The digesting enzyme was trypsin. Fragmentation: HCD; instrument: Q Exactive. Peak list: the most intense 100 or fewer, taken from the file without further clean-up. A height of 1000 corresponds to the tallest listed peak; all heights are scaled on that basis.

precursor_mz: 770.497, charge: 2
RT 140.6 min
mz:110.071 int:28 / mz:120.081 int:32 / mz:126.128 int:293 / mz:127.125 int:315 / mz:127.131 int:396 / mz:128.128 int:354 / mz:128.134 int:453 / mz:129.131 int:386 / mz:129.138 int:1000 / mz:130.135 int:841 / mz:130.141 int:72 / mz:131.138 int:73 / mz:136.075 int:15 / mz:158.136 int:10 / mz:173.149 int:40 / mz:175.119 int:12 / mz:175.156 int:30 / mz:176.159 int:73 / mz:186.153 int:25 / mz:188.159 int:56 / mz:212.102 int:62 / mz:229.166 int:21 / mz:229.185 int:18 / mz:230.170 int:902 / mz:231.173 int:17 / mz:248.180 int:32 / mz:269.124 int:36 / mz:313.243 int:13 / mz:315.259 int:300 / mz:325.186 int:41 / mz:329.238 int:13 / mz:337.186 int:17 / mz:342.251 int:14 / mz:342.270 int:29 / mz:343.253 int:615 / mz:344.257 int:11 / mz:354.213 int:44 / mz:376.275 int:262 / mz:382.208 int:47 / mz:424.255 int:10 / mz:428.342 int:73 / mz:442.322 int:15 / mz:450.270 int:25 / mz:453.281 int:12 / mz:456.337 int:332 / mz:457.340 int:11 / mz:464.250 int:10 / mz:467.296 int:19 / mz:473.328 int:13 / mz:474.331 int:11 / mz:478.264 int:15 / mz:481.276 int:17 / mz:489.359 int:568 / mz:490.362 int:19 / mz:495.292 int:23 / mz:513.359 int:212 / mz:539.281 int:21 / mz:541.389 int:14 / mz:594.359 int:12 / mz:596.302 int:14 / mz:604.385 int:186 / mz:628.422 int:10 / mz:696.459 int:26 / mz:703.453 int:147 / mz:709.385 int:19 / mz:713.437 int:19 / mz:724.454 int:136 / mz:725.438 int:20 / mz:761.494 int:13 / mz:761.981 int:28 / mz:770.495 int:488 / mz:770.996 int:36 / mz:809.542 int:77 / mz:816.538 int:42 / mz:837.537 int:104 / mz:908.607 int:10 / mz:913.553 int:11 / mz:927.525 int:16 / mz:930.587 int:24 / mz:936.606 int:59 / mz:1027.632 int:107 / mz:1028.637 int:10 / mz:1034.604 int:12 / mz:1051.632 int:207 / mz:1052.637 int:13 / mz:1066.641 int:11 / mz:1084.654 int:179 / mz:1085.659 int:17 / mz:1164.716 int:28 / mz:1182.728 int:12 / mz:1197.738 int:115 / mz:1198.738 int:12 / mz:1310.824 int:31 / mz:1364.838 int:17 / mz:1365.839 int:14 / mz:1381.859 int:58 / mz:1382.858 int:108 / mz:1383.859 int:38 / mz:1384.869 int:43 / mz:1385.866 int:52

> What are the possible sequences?
[TMT6plex]-LLGPNIVDLK[TMT6plex] 0.99

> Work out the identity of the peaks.
376.28 y1, 489.36 y2, 604.39 y3, 703.45 y4, 816.54 y5, 930.59 y6, 1027.63 y7, 1084.65 y8, 1197.74 y9, 343.25 b1, 456.34 b2, 513.36 b3, 724.45 b5, 837.54 b6, 936.61 b7, 1051.63 b8, 1164.72 b9, 913.55 y6-NH3, 1066.64 y8-H2O, 1034.60 b8-NH3, 315.26 a1, 428.34 a2, 696.46 a5, 809.54 a6, 908.61 a7, 761.49 prec-H2O(2+), 761.98 prec-NH3(2+), 770.50 prec(2+), 212.10 internal PN, 269.12 internal GPN, 325.19 internal PNI, 382.21 internal LGPN, 424.26 internal PNIV, 539.28 internal PNIVD, 230.17 intact tag, 126.13 reporter ion, 127.13 reporter ion, 127.13 reporter ion, 128.13 reporter ion, 128.13 reporter ion, 129.13 reporter ion, 129.14 reporter ion, 130.14 reporter ion, 130.14 reporter ion, 131.14 reporter ion, 231.17 intact tag iso1, 344.26 b1 iso1, 457.34 b2 iso1, 490.36 y2 iso1, 771.00 prec(2+) iso1, 1028.64 y7 iso1, 1052.64 b8 iso1, 1085.66 y8 iso1, 1198.74 y9 iso1